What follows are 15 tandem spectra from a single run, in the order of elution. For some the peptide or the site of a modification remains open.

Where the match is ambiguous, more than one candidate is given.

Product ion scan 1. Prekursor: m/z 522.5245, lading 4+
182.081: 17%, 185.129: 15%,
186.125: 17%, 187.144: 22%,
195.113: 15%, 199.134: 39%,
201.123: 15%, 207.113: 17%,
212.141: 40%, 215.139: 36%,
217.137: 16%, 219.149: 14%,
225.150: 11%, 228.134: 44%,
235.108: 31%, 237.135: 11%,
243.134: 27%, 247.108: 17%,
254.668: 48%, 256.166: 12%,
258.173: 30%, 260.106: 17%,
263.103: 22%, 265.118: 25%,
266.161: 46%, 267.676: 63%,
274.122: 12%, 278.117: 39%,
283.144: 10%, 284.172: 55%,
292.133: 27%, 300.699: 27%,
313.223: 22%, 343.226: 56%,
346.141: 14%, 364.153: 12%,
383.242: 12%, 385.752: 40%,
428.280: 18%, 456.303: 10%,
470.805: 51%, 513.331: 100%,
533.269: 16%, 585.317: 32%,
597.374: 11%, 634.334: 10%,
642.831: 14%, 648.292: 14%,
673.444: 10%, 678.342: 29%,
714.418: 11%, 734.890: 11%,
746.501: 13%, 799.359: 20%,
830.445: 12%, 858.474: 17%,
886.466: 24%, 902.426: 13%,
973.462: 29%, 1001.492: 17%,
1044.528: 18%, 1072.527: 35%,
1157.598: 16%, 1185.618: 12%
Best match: AAIEYAIAN(deam)DRDSVTLVHK [fairly confident]
PTMs: deamidation on N9; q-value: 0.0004; Precursor neutral mass: 2086.069 Da
Peak annotations:
ion	m/z
y2	284.17
y2-H2O	266.16
y10++	585.32
y11++	642.83
y3	383.24
b3	256.17
y13++	734.89
y5	597.37

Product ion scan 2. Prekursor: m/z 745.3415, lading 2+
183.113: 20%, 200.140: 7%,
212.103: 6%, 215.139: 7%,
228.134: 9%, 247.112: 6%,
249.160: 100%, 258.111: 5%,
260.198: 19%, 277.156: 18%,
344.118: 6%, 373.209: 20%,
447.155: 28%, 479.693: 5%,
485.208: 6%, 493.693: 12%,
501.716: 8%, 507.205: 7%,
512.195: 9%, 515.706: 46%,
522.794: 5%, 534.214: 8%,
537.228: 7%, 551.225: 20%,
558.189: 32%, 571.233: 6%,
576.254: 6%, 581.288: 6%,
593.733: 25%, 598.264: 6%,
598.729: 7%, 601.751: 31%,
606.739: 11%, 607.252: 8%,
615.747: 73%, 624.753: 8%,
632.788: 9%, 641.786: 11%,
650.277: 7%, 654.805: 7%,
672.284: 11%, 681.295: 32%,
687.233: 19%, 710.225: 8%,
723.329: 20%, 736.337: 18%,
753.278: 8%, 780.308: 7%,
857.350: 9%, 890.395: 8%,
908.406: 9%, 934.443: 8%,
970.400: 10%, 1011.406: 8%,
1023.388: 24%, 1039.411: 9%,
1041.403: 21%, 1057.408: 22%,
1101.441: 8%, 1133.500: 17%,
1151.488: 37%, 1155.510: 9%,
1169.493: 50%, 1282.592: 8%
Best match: YLGGEELTEAEIK and a calcium ion in place of two protons (+37.947 Da), position not fixed by the fragments [doubtful]
Precursor neutral mass: 1488.668 Da
Peak annotations:
ion	m/z
a2	249.16
b5	558.19
y2	260.20
b6	687.23
b2	277.16
precursor-H2O++	736.34
int LGG	228.13
b10	1101.44
y12-H2O++	654.81
y11-H2O++	598.26

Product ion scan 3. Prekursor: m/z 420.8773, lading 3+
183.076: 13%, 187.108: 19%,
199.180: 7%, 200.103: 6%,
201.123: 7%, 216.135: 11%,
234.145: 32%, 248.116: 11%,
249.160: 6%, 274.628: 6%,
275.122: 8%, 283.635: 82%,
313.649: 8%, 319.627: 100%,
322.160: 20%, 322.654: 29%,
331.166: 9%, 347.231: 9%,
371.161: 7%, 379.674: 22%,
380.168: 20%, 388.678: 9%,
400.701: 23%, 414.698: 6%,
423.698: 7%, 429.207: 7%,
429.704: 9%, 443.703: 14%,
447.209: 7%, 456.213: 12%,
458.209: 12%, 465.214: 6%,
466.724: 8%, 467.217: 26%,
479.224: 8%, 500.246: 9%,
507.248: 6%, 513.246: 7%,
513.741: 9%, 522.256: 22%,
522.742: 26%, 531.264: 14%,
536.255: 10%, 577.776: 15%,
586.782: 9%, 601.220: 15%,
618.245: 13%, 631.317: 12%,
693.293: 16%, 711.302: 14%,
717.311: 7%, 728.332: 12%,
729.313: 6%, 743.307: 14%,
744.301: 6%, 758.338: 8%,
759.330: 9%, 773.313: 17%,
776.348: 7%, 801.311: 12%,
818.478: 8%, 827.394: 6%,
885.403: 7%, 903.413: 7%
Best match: AQSVVDYLISK and a calcium ion in place of two protons (+37.947 Da), position not fixed by the fragments [fairly confident]
Precursor neutral mass: 1259.610 Da
Peak annotations:
ion	m/z
y2	234.15
y9-H2O++	522.26
y6-H2O++	379.67
y6-NH3++	380.17
a7	773.31
y9++	531.26
b2-NH3	183.08
b7	801.31
y2-H2O	216.14
y3	347.23
y7-NH3++	429.70
y6++	388.68
y6-NH3	759.33
y10-NH3++	586.78
y6-H2O	758.34
y7-H2O++	429.21
y6	776.35
b2	200.10

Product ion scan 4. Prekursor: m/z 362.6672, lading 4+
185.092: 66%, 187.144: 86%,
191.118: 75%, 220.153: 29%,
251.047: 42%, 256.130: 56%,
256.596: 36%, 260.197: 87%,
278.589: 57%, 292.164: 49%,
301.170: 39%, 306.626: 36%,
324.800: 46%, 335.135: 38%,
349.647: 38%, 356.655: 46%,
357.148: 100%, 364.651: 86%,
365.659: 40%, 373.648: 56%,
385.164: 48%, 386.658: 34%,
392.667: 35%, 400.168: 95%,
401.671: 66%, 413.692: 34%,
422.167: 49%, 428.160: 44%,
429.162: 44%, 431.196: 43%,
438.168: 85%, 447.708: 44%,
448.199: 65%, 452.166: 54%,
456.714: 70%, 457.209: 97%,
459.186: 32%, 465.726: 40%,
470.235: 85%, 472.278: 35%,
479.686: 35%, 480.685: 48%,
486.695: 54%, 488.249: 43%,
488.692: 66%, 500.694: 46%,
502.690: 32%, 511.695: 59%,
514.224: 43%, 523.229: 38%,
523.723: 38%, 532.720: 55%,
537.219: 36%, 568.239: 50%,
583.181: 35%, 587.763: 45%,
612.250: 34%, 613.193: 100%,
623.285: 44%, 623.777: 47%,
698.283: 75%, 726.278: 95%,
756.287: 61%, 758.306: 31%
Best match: none found
Precursor neutral mass: 1446.640 Da

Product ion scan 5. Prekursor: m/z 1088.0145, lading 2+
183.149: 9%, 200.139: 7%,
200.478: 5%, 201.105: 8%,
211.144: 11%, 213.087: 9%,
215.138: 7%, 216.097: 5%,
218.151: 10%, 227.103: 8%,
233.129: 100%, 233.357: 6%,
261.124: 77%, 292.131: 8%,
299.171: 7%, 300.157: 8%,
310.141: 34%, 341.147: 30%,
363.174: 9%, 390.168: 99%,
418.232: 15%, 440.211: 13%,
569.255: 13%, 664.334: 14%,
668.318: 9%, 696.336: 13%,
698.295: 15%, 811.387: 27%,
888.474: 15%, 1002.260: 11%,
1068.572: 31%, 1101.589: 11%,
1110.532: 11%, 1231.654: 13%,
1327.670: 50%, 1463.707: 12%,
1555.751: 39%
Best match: ETPYEPMPENVEEIVAQ(deam)AK [fairly confident]
PTMs: deamidation on Q17; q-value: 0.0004; Precursor neutral mass: 2174.014 Da
Peak annotations:
ion	m/z
int PYE	390.17
y12	1327.67
y14	1555.75
b3-H2O	310.14
int PEN	341.15
y8	888.47
y4	418.23
y12++	664.33
int PENVE	569.26
y10	1101.59
y2	218.15
b2-H2O	213.09
a3	300.16
y2-H2O	200.14

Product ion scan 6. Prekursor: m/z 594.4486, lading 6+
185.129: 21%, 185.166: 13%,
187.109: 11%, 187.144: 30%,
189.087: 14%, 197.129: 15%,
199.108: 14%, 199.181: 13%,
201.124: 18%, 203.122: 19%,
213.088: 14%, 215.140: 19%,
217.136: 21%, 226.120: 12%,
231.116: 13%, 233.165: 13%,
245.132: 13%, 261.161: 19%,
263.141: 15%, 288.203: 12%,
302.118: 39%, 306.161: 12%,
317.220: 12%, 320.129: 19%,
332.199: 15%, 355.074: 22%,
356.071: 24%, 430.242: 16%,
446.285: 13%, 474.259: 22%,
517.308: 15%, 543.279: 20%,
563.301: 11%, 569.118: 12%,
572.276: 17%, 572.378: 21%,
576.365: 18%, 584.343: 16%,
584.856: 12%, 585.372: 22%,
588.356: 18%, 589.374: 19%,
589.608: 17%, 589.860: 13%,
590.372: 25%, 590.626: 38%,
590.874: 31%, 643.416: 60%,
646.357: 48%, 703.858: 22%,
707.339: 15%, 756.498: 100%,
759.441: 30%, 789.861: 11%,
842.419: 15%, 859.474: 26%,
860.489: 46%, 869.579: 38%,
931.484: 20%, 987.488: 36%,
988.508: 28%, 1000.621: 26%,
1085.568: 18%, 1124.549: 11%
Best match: unidentified
Precursor neutral mass: 3560.648 Da

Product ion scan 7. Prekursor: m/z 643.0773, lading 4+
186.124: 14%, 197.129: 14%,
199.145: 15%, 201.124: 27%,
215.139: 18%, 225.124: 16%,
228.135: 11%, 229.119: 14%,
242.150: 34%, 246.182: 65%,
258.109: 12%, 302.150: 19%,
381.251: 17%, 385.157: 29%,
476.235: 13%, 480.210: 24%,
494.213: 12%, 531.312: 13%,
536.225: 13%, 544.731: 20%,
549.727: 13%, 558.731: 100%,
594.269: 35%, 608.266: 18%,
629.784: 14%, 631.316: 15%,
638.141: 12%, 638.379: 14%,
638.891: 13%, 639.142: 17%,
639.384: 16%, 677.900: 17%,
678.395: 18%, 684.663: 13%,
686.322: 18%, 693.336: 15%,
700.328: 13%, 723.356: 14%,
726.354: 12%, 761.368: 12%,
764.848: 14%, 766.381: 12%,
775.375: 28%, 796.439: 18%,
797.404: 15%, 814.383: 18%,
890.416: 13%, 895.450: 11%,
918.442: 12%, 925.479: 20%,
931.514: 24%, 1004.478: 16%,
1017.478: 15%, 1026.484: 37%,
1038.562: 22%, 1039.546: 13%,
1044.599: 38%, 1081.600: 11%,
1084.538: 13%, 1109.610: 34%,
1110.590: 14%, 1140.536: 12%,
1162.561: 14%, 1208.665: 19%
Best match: not identified
Precursor neutral mass: 2568.280 Da

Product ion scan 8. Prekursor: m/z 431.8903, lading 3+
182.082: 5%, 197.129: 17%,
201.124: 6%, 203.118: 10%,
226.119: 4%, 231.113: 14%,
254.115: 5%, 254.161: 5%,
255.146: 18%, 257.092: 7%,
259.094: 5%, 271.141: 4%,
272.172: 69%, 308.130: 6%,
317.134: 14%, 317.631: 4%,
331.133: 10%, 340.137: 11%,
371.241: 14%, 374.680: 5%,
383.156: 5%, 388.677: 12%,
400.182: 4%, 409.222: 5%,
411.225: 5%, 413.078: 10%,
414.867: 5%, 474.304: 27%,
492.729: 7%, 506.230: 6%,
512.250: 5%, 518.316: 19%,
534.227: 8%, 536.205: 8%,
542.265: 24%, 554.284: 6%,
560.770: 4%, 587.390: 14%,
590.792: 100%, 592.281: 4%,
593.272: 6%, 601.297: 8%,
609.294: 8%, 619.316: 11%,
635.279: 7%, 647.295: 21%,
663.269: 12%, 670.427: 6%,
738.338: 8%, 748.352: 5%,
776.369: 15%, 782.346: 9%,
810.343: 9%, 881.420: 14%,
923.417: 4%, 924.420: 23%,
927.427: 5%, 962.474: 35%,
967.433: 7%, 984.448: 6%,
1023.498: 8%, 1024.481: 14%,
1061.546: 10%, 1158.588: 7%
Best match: IPVWEEFVPR, carrying a sodium ion in place of a proton (+21.982 Da) at an undetermined site [fairly confident]
Precursor neutral mass: 1292.649 Da
Peak annotations:
ion	m/z
y9++	590.79
y2	272.17
y8++	542.27
y4	518.32
y2-NH3	255.15
b6	776.37
y3	371.24
int PVWE(na)EF	810.34
y7++	492.73
y7-NH3	967.43
y7	984.45
y2-H2O	254.16
b7	923.42

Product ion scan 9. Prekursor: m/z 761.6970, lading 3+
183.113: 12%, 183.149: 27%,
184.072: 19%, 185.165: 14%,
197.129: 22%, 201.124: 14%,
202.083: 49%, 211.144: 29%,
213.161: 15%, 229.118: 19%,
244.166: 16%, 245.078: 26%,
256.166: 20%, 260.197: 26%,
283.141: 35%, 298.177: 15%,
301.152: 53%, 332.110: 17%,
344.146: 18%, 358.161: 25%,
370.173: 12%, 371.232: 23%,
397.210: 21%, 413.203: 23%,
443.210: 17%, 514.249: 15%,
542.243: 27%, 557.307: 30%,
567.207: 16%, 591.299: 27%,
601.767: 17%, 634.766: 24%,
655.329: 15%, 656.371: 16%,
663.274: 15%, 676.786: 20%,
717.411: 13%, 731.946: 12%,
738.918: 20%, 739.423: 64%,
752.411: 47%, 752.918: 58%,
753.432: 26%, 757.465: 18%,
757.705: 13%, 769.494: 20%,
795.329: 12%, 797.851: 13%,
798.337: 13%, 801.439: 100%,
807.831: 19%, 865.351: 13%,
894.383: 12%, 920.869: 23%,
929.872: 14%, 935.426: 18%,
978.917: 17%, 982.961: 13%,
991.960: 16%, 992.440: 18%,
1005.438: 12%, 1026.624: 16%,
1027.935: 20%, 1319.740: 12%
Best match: NSVIDEVVVC(cam)DTIPLSDEIK with a calcium ion in place of two protons (+37.947 Da) (unlocalised) [tentative]
Precursor neutral mass: 2282.069 Da
Peak annotations:
ion	m/z
y7	801.44
b3	301.15
b2	202.08
b3-H2O	283.14
y5	591.30
int PLSDE	542.24
y2	260.20
int DEI	358.16
int PLSD	413.20
y3-H2O	371.23
b4-NH3	397.21
b2-H2O	184.07
y16++	935.43
int SDE	332.11
y17++	991.96
b5	567.21
int PLS	298.18
int PLSDEI	655.33
y17-H2O++	982.96
b7	795.33
b8	894.38

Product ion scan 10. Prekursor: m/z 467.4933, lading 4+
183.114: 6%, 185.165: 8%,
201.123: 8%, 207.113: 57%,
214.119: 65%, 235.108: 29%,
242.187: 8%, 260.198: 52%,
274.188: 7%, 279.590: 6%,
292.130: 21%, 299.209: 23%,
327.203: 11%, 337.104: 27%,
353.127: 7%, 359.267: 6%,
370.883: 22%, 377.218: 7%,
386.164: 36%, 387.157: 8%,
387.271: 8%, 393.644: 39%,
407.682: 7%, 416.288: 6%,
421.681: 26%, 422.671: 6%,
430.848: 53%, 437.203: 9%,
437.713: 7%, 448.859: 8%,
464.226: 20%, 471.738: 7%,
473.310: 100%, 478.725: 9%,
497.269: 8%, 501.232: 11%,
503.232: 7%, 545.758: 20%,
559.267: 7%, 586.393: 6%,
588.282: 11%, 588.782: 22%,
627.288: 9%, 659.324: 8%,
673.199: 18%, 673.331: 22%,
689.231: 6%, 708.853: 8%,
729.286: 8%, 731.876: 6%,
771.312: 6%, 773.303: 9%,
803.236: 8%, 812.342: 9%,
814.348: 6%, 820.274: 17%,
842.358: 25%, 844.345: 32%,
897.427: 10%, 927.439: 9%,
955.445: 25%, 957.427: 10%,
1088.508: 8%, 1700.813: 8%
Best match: YAGLSEQALYYIGGVIK with a sodium ion in place of a proton (+21.982 Da); the site is not settled [fairly confident]
Precursor neutral mass: 1865.944 Da
Peak annotations:
ion	m/z
y5	473.31
int GGV	214.12
a2	207.11
y2	260.20
b2	235.11
b9	955.45
b8	842.36
b3	292.13
int IGGV	327.20
y2-H2O	242.19
y6	586.39
y13++	731.88
y3	359.27
y4	416.29

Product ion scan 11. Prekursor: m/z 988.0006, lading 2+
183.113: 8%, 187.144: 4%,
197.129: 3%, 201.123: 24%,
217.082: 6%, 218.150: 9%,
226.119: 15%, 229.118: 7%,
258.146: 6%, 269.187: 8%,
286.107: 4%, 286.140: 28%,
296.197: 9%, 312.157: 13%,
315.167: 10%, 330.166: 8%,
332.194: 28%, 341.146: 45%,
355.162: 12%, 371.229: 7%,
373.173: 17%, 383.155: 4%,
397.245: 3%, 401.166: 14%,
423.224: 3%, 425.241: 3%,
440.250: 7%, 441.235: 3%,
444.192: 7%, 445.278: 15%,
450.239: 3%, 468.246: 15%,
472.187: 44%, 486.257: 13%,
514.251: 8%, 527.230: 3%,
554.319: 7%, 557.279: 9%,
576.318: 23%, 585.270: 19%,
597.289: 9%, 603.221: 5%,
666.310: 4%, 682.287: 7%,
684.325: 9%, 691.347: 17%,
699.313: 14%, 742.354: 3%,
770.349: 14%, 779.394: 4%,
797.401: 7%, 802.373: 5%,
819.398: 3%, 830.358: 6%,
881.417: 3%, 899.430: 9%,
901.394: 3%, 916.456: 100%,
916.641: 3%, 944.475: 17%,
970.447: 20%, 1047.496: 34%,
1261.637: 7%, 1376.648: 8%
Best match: LSLGDLDTLMPQDMINAK [confident]
PTMs: none; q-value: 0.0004; Precursor neutral mass: 1973.987 Da
Peak annotations:
ion	m/z
y8	916.46
int PQD	341.15
int MPQD	472.19
y9	1047.50
y3	332.19
int LGD	286.14
b2	201.12
y5	576.32
int PQDMI	585.27
y6	691.35
int SLGD	373.17
b5-H2O	468.25
int PQ	226.12
y4	445.28
int GDLD	401.17
int PQDMIN	699.31
int LDT-H2O	312.16
b5	486.26
y3-NH3	315.17
y8-NH3	899.43
y2	218.15
b3-H2O	296.20
int LDT	330.17
b2-H2O	183.11
y12	1376.65
int DL	229.12
b4	371.23
b8-H2O	797.40
y11	1261.64
int SLG	258.15
int DT	217.08
y7-NH3	802.37
y7	819.40

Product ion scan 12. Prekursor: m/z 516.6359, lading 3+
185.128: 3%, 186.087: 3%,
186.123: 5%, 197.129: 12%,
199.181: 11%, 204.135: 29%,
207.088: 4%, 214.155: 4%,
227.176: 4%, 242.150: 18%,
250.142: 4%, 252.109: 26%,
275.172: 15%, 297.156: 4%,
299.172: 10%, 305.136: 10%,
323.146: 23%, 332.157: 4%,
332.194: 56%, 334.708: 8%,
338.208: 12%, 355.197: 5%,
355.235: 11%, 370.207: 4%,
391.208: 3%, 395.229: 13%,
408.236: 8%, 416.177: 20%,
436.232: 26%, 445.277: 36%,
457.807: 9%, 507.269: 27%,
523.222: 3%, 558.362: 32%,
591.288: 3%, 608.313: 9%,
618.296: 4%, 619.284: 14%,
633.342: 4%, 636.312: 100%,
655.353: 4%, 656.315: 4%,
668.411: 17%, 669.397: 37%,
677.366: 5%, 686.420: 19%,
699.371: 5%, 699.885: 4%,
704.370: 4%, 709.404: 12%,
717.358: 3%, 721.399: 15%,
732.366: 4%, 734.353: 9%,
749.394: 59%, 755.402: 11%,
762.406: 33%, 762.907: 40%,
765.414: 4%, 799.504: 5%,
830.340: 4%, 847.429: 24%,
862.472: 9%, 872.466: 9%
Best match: HNALAELIQLLGAGK [confident]
PTMs: none; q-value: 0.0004; Precursor neutral mass: 1546.886 Da
Peak annotations:
ion	m/z
b6	636.31
b7	749.39
y4	332.19
y7-NH3	669.40
y5	445.28
y6	558.36
y2	204.14
b5	507.27
b2	252.11
b4	436.23
b3	323.15
y7	686.42
int IQ	242.15
a7	721.40
y3	275.17
b6-NH3	619.28
int LI-CO	199.18
int LIQ	355.24
int NAL	299.17
b3-H2O	305.14
a6	608.31
b8	862.47
a4	408.24
y2-H2O	186.12
y8	799.50
int NALA	370.21
int LI	227.18
b6-H2O	618.30
b7-NH3	732.37
int IQ-CO	214.16
int AL	185.13
int NA	186.09

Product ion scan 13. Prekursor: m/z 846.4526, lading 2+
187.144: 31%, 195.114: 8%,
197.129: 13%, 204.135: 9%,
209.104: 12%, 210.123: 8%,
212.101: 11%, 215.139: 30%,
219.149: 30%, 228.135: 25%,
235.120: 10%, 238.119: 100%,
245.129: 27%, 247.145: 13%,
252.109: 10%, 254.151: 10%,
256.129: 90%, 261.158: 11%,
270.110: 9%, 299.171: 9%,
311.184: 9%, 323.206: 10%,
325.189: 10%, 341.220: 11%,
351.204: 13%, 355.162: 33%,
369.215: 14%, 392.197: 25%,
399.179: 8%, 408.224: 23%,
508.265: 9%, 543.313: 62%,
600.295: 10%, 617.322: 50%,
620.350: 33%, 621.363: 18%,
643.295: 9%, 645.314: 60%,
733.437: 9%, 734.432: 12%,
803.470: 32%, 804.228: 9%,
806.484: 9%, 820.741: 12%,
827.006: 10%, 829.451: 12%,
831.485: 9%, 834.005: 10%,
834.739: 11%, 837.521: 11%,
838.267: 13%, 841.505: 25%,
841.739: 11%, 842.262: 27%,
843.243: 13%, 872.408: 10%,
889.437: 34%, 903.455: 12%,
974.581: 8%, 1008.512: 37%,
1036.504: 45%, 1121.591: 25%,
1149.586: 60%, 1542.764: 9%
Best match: FVFNHPFFIPGTLGV [fairly confident]
PTMs: none; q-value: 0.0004; Precursor neutral mass: 1690.891 Da
Peak annotations:
ion	m/z
int PGT-H2O	238.12
int PGT	256.13
y6	543.31
b5	645.31
b9	1149.59
a5	617.32
b8	1036.50
a8	1008.51
b7	889.44
y8	803.47
a2	219.15
a9	1121.59
int PFF	392.20
int IPGT	369.22
b2	247.15
b7-NH3	872.41
int FNH	399.18

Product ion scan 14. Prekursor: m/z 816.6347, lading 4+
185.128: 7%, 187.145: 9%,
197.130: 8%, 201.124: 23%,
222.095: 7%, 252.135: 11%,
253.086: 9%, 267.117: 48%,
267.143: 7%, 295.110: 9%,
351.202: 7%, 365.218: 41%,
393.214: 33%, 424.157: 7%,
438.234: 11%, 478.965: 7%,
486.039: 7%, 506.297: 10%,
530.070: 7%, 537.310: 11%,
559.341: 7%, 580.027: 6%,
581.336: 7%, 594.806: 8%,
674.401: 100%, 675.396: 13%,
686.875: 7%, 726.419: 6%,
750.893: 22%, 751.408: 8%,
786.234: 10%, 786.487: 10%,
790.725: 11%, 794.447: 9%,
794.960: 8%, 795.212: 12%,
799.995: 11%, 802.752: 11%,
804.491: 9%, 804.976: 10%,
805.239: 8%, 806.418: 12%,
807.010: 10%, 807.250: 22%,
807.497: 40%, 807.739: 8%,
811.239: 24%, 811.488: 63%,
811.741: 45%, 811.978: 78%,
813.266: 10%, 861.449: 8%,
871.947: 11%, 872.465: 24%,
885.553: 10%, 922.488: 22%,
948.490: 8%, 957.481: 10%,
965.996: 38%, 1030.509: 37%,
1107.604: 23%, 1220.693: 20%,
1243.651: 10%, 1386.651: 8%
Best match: MYEFSDMAEVESTLEQLANREDGPFVVR via the M+1 peak [fairly confident]
PTMs: none; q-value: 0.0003; Precursor neutral mass: 3262.510 Da (M+1 peak)
Peak annotations:
ion	m/z
y6	674.40
a2	267.12
y17++	966.00
y18++	1030.51
y13++	750.89
y16++	922.49
y14-H2O++	806.42
y15++	871.95
y17-NH3++	957.48
b2	295.11
y10++	594.81
b3	424.16
y12++	686.88

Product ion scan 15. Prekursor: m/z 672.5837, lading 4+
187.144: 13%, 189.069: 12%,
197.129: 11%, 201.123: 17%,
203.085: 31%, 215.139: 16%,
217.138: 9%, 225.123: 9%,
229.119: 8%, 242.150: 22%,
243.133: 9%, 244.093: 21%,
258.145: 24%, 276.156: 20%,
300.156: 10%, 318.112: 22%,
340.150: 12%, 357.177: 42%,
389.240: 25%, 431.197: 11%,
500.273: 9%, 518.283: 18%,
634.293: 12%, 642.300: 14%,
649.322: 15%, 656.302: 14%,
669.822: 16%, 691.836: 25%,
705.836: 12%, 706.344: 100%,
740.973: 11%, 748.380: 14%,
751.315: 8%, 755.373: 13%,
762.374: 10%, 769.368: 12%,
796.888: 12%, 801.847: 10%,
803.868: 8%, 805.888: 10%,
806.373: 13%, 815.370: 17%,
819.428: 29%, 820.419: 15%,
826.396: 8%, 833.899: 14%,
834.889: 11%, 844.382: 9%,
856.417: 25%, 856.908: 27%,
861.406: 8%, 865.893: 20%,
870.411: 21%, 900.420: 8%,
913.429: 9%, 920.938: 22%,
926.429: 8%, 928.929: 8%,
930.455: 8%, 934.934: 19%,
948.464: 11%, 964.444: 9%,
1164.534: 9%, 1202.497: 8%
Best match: AMLQDIATLTGGTVISEEIGMELEK with a potassium ion in place of a proton (+37.956 Da); the site is not settled [tentative]
Precursor neutral mass: 2686.306 Da
Peak annotations:
ion	m/z
y6	706.34
int LQD	357.18
b2	203.09
y7	819.43
y16-H2O++	856.91
y3	389.24
y2-H2O	258.15
int GME	318.11
y16++	865.89
y2	276.16
y4	518.28
y15++	815.37
y5	649.32
y15-H2O++	806.37
y8	948.46
int EIGM	431.20
int DIA	300.16
y18-NH3++	964.44
y17-H2O++	913.43
y4-H2O	500.27
y10	1202.50
y8-H2O	930.46

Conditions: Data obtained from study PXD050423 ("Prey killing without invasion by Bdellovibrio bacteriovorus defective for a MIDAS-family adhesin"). Proteomics of empty E. coli prey bdelloplasts left after predation by a Bdellovibrio bacteriovorus mutant lacking the MIDAS adhesin gene bd0875. The aim was to show that predator proteins secreted during failed invasion remain in the dead prey. A single enriched sample was analysed. Urea denaturation, TCEP reduction, chloroacetamide alkylation, LysC and trypsin digestion, C18 stage-tip desalting; nanoLC (C18, 120 min gradient) on Q Exactive, DDA, HCD. Digestion was done with trypsin. Tandem mass spectra were obtained on Q Exactive by means of HCD fragmentation.